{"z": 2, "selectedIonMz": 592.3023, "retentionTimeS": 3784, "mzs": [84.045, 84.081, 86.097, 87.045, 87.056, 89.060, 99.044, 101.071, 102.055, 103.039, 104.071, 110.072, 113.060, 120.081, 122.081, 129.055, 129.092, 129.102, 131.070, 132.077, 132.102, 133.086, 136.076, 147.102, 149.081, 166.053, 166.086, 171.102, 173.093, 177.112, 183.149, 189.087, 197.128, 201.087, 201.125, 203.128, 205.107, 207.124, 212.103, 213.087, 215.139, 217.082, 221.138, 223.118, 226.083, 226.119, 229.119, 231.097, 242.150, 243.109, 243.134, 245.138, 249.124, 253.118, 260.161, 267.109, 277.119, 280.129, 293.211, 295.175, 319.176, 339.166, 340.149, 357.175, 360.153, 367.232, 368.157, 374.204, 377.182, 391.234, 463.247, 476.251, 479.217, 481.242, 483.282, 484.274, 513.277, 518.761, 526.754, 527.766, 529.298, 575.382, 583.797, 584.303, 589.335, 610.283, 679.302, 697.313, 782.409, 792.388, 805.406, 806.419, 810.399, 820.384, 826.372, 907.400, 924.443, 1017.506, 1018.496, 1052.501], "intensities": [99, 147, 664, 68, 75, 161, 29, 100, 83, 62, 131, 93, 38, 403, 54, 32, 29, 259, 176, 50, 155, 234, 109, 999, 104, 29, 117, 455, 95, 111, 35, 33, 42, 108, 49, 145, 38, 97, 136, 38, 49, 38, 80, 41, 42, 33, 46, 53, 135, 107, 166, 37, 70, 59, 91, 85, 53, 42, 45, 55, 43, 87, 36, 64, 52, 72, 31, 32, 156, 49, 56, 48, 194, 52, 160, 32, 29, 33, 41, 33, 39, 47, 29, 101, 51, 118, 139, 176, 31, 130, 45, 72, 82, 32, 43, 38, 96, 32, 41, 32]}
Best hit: HETIESINQL - 0.99
Precursor mass error: +1.7 ppm; Residues whose order the peaks leave open: H1-E2
Identified fragments: 132.102 is y(1)+; 260.161 is y(2)+; 374.204 is y(3)+; 267.109 is b(2)+; 368.157 is b(3)+; 481.242 is b(4)+; 610.283 is b(5)+; 697.313 is b(6)+; 810.399 is b(7)+; 924.443 is b(8)+; 1052.501 is b(9)+; 526.754 is b(9)++; 242.150 is y(2)-H2O+; 243.134 is y(2)-NH3+; 357.175 is y(3)-NH3+; 679.302 is b(6)-H2O+; 792.388 is b(7)-H2O+; 782.409 is a(7)+; 84.045 is imm E-H2O; 86.097 is imm L/I; 87.056 is imm N; 101.071 is imm Q; 102.055 is imm E; 110.072 is imm H

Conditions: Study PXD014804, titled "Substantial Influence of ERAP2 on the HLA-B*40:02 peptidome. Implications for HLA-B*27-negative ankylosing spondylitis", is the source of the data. Source species: Homo sapiens. Conditions of this sample: strain: HMy2.C1R transfected with HLA-B*40:02; material: B lymphoblastoid cells; extract: HLA class I-bound peptides (W6/32 immunoaffinity, acid elution). Enzyme field: none; sample not digested. Spectra from Q Exactive, fragmentation method HCD.